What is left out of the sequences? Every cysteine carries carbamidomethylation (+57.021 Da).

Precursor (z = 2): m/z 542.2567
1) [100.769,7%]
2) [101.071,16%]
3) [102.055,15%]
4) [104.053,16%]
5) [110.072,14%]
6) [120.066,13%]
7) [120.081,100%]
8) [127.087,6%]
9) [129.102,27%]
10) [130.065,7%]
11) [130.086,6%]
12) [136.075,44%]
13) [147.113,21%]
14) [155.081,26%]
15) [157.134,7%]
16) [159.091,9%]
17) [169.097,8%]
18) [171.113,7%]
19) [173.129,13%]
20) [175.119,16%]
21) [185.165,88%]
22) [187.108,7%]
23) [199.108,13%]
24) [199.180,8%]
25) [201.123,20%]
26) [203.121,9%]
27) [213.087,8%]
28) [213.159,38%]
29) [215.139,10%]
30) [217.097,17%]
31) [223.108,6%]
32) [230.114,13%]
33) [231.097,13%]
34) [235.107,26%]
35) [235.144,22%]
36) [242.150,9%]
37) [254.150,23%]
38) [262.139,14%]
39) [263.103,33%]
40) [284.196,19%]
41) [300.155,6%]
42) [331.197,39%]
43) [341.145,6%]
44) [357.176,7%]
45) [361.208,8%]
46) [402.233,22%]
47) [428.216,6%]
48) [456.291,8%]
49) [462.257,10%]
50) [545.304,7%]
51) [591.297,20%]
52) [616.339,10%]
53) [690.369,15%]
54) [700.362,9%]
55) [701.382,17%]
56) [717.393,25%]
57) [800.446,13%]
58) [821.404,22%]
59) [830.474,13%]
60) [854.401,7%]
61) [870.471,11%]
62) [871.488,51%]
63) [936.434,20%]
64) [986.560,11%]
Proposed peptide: FDMVETVDK
Confidence: 0.99
Modifications: none
Chemical formula: C47H74N10O17S
Monoisotopic mass: 1082.4954 Da
Error: +3.2 ppm
Cleavages seen: 8 of 8
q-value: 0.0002
Protein match: DUF4333 domain-containing protein (Rv3033, I6YAY5)
Organism: Mycobacterium tuberculosis
Peak annotations: [(102.06, "immonium E"), (104.05, "immonium M"), (120.08, "immonium F"), (129.10, "y1-H2O"), (130.09, "y1-NH3"), (147.11, "y1"), (235.11, "a2"), (262.14, "y2"), (263.10, "b2"), (361.21, "y3"), (462.26, "y4"), (591.30, "y5"), (690.37, "y6"), (821.40, "y7"), (936.43, "y8")]
Probable second peptide in the scan: VIAVDAIAPSK (2+, m/z 542.33): b2 213.16, b3 284.20, y3 331.20, y4 402.23, y7 701.38, y8 800.45, y9 871.49

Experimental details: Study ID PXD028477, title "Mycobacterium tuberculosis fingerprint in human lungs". The study covers Homo sapiens and Mycobacterium tuberculosis H37Rv. Recorded for this sample: material: exhaled breath condensate; extract: total protein, trypsin digest. Cleavage enzyme: trypsin. Acquisition instrument: Q Exactive HF-X.